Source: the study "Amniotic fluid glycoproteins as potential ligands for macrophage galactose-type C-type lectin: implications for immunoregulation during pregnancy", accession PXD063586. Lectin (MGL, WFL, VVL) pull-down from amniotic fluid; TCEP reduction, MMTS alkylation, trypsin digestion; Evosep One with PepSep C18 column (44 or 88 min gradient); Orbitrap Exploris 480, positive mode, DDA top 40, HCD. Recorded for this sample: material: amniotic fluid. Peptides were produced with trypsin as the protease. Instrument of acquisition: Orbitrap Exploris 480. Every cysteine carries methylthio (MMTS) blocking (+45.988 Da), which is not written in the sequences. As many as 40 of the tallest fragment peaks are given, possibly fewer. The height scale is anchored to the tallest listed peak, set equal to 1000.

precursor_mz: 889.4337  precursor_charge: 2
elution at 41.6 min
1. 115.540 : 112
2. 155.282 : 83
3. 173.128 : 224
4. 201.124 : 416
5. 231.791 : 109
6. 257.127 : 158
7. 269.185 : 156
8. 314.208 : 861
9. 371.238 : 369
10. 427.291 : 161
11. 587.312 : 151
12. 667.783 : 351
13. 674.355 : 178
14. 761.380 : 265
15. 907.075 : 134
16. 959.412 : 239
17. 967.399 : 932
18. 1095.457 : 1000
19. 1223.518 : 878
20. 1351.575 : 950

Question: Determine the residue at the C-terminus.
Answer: Arginine (R)

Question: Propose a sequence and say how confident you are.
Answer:
- SLIIQQQGCSSSEPVR (99%)

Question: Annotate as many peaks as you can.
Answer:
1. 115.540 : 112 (?)
2. 155.282 : 83 (?)
3. 173.128 : 224 (a2)
4. 201.124 : 416 (b2)
5. 231.791 : 109 (?)
6. 257.127 : 158 (int. QQ)
7. 269.185 : 156 (?)
8. 314.208 : 861 (b3)
9. 371.238 : 369 (y3)
10. 427.291 : 161 (b4)
11. 587.312 : 151 (y5)
12. 667.783 : 351 (y12-NH3++)
13. 674.355 : 178 (?)
14. 761.380 : 265 (y7)
15. 907.075 : 134 (?)
16. 959.412 : 239 (?)
17. 967.399 : 932 (y9)
18. 1095.457 : 1000 (y10)
19. 1223.518 : 878 (y11)
20. 1351.575 : 950 (y12)